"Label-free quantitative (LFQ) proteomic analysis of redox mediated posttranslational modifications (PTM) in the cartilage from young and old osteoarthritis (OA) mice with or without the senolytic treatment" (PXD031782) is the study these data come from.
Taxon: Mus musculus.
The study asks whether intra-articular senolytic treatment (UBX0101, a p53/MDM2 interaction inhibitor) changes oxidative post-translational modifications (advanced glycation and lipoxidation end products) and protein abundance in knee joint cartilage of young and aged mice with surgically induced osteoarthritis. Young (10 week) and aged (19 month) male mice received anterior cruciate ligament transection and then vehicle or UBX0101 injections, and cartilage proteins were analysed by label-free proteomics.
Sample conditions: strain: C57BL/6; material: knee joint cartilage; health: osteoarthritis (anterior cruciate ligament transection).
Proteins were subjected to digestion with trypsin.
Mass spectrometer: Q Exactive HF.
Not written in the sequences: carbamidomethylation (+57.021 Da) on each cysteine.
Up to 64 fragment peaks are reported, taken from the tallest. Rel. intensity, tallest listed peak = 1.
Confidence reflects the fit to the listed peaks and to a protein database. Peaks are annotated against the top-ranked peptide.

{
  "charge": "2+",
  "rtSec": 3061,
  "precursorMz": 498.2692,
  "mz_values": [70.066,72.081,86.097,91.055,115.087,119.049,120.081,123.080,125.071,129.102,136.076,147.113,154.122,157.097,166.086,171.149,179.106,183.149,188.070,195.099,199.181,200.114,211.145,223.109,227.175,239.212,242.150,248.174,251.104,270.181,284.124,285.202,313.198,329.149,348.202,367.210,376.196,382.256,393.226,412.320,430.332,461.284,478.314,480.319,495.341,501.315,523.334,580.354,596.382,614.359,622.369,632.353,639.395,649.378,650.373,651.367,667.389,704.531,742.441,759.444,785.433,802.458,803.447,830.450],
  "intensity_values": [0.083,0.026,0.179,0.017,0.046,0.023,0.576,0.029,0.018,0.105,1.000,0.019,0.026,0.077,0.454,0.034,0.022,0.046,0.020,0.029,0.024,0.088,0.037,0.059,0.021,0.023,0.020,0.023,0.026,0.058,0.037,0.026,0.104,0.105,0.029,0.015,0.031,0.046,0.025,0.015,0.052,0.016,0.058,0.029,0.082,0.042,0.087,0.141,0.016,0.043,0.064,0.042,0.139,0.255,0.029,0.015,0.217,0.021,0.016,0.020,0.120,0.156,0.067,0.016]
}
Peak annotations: y1 +F 166.086, y2 +Y 329.149, b1 +[+43.0058]-R 200.114, b2 +L 313.198, b4 +PI 523.334, b5 +G 580.354, b6 +S 667.389, b7 +Y 830.450, b3-17 393.226, b6-18 649.378, a2 285.202, a3 382.256, a4 495.341, a6 639.395, a7 802.458, int LP-28 183.149, int LP 211.145, int SY-28 223.109, int SY 251.104, immonium P 70.066, immonium L/I 86.097, immonium F 120.081, immonium Y 136.076
Proposed peptides:
* [+43.0058]-RLPIGSYF (confidence 85%)
Calculated mass: 994.5236 Da | Precursor error: +0.2 ppm | Matched intensity: 73% | Bonds covered: 6 of 7 | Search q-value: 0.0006 | Protein: Mimecan (Ogn, Q62000) | Protein positions: 291-298 | Protein's organism: Mus musculus | Stretches of unproven order: P3-I4